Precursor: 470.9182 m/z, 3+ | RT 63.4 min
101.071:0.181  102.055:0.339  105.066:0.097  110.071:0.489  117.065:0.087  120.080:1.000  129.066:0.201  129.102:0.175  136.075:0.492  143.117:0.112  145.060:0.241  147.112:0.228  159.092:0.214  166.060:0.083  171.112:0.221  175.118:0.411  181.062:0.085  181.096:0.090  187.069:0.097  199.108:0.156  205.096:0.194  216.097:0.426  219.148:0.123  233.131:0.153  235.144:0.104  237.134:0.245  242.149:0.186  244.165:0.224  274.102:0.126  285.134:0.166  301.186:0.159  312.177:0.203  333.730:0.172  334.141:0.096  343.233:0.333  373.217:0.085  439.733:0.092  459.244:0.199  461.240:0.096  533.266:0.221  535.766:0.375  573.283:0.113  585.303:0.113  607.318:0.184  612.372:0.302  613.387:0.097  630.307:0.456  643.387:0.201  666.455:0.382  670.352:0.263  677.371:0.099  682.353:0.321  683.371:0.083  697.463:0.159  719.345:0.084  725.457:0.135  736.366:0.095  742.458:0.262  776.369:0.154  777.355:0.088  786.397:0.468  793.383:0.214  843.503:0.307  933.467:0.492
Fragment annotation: 175.118 is y1 +R | 312.177 is y2 +H | 459.244 is y3 +F | 573.283 is y4 +N | 630.307 is y5 +G | 786.397 is y7 +GV | 933.467 is y8 +F | 535.766 is y9(2+) +H | 585.303 is y10(2+) +V | 670.352 is y12(2+) +GI | 129.066 is b2 +AG | 242.149 is b3 +I | 101.071 is a2 | 110.071 is immonium H | 120.080 is immonium F
Call: AGIVHFGVGNFHR [99%]
Mods: none
Formula: C65H95N21O15
Monoisotopic mass: 1409.7317 Da
Error: +0.8 ppm
Intensity explained: 37%
Cleavages seen: 11 of 12
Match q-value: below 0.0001
Residues the ladder does not order: G7-V8

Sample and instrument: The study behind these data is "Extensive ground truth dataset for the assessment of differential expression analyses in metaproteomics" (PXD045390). Proteins were proteolysed with trypsin. MS2 spectra: HCD, acquired on Orbitrap Exploris 480.